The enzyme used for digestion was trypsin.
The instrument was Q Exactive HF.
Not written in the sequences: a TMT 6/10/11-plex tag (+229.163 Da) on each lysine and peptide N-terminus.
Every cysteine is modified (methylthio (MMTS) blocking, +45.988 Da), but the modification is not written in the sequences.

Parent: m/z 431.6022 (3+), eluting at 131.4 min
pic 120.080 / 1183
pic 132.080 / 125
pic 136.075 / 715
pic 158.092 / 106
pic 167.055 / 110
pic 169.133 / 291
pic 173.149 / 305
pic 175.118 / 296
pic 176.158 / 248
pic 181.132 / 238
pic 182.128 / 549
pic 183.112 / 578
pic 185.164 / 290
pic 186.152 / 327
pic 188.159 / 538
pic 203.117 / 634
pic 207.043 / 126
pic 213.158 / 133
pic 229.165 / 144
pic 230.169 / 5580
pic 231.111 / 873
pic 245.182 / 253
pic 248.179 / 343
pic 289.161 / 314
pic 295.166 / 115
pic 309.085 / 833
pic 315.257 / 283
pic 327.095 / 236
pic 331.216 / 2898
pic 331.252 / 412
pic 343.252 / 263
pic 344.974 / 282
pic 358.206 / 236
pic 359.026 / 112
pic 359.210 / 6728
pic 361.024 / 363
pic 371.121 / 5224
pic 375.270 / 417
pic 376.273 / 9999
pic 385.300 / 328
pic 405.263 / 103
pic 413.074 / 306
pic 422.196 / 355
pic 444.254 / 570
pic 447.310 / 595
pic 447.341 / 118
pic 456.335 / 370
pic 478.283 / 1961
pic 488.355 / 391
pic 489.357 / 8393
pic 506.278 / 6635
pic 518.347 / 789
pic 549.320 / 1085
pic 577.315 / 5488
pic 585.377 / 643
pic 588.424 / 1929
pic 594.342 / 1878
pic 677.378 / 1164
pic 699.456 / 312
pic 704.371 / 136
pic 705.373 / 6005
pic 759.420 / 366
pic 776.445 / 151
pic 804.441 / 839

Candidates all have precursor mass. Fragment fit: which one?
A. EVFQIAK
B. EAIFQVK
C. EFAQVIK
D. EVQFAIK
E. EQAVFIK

The answer is EFAQVIK, option C. In terms of matched b and y ions, the counts are 3 for A, 2 for B, 9 for C, 5 for D and 5 for E.

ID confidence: 98%
Fragment assignments:
376.273 y1
489.357 y2
359.210 b1
506.278 b2
705.373 b4
230.169 whole tag
577.315 b3
331.216 a1
478.283 a2
588.424 y3
120.080 immonium F
677.378 a4
549.320 a3
804.441 b5
699.456 y4-NH3
185.164 VI-CO internal
245.182 y2++
776.445 a5
213.158 VI internal